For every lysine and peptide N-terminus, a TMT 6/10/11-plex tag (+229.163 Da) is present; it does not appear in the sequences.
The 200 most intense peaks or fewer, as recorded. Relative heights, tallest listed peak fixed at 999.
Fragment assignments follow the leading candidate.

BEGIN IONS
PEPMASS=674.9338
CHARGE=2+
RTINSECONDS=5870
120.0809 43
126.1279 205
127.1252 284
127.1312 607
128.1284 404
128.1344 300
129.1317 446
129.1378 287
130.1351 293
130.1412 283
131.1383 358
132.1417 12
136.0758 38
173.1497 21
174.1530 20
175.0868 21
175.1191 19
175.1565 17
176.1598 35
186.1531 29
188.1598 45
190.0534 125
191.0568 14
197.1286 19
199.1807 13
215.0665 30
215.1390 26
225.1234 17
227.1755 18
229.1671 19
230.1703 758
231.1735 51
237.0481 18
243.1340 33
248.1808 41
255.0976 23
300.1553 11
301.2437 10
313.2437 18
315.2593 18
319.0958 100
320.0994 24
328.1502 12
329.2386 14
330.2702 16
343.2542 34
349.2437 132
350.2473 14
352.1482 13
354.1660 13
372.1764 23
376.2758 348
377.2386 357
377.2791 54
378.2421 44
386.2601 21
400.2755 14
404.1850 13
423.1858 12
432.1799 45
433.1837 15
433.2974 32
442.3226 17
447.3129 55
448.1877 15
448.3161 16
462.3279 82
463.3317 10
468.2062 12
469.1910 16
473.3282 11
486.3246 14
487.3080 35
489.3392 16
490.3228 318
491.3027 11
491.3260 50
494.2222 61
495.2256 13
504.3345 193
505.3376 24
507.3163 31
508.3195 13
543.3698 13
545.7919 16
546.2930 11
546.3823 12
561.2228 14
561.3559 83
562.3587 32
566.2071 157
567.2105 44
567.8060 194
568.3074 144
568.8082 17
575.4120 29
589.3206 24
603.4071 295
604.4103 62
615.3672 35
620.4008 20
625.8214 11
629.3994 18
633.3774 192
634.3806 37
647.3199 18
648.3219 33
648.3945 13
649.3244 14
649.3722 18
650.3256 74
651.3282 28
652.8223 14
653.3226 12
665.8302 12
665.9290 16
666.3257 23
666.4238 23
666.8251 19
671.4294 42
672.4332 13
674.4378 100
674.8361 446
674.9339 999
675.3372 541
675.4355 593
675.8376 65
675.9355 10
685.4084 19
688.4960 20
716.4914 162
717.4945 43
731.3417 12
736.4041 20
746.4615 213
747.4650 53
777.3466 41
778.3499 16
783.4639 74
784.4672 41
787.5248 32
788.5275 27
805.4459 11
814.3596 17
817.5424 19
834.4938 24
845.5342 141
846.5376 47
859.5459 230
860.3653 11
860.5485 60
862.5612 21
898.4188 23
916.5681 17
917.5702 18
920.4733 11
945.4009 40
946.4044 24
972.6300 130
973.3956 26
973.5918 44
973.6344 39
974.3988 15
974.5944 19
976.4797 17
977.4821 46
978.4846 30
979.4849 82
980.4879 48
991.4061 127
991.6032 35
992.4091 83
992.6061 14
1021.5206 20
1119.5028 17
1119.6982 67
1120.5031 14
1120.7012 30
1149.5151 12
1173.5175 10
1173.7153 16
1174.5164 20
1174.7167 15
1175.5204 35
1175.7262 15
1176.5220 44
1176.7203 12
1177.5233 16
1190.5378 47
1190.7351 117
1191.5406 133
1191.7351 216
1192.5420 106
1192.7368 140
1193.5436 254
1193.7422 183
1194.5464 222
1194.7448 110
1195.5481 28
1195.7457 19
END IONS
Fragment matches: 120.0809 (imm(F)); 126.1279 (reporter ion); 127.1252 (reporter ion); 127.1312 (reporter ion); 128.1284 (reporter ion); 128.1344 (reporter ion); 129.1317 (reporter ion); 129.1378 (reporter ion); 130.1351 (reporter ion); 130.1412 (reporter ion); 131.1383 (reporter ion); 132.1417 (reporter ion isotope); 199.1807 (int IL-CO); 215.1390 (int LE-CO); 225.1234 (int LE-H2O); 227.1755 (int IL); 230.1703 (whole tag); 231.1735 (whole tag isotope); 243.1340 (int LE); 349.2437 (a1); 350.2473 (a1 isotope); 376.2758 (y1); 377.2386 (b1); 377.2791 (y1 isotope); 378.2421 (b1 isotope); 462.3279 (a2); 463.3317 (a2 isotope); 486.3246 (y2-H2O); 487.3080 (y2-NH3); 490.3228 (b2); 491.3260 (b2 isotope); 504.3345 (y2); 505.3376 (y2 isotope); 575.4120 (a3); 603.4071 (b3); 604.4103 (b3 isotope); 615.3672 (y3-H2O); 633.3774 (y3); 634.3806 (y3 isotope); 665.9290 (p-H2O²⁺); 666.4238 (p-NH3²⁺); 674.9339 (p²⁺); 675.4355 (p²⁺ isotope); 675.9355 (p²⁺ 2nd isotope); 688.4960 (a4); 716.4914 (b4); 717.4945 (b4 isotope); 746.4615 (y4); 747.4650 (y4 isotope); 817.5424 (a5); 845.5342 (b5); 846.5376 (b5 isotope); 859.5459 (y5); 860.5485 (y5 isotope); 972.6300 (y6); 973.5918 (b6); 973.6344 (y6 isotope); 974.5944 (b6 isotope)
Proposed sequence: FILLEQK (prob. 99%)
PTMs: only the fixed ones
Molecular formula: C59[13C]8H111N11[15N]2O15
Monoisotopic mass: 1347.8532 Da
Mass error: -0.1 ppm
Bonds covered: 6 of 6
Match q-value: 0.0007
Protein: WD repeat-containing protein 26 homolog (CG7611, Q7K0L4)
Residues: 172-178
Species: Drosophila melanogaster
Measured neutral mass: 1347.853 Da

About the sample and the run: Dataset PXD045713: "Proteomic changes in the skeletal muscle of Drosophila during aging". Sample: Drosophila melanogaster. Digested with trypsin. Acquisition: HCD on Orbitrap Fusion.